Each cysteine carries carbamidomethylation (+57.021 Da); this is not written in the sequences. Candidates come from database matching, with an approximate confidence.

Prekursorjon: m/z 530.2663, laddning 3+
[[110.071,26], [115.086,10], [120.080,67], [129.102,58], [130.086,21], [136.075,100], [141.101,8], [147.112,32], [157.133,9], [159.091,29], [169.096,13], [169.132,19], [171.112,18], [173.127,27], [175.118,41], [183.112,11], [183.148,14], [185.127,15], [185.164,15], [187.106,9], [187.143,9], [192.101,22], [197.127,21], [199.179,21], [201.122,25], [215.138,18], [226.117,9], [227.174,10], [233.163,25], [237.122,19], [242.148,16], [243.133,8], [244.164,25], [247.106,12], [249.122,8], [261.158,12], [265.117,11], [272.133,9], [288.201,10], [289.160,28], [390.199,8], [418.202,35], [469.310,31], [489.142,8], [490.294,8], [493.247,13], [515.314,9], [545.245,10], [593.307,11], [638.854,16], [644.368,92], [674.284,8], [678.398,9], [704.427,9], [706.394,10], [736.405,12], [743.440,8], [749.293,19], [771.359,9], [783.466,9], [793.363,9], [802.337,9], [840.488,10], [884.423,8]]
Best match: IFEEDDPVLIENR
ID confidence: 99%
Competing matches: none
Modified residues: none
Calculated monoisotopic mass: 1587.7781 Da
Error: -0.6 ppm
Matched intensity: 30%
Bond coverage: 8 of 12
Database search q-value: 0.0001
Measured neutral mass: 1587.777 Da
Fragment assignments: 120.080: Imm-F | 175.118: y1 | 233.163: a2 | 261.158: b2 | 272.133: y2-NH3 | 289.160: y2 | 390.199: b3 | 418.202: y3 | 489.142: EEDD internal | 644.368: y5 | 743.440: y6 | 749.293: b6 | 840.488: y7

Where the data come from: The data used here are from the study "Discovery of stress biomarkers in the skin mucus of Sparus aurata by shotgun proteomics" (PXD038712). The origin of the sample is Sparus aurata. Sample conditions: material: skin mucus; treatment: hypoxia. Enzyme used for proteolysis: trypsin. Instrument of acquisition: Q Exactive.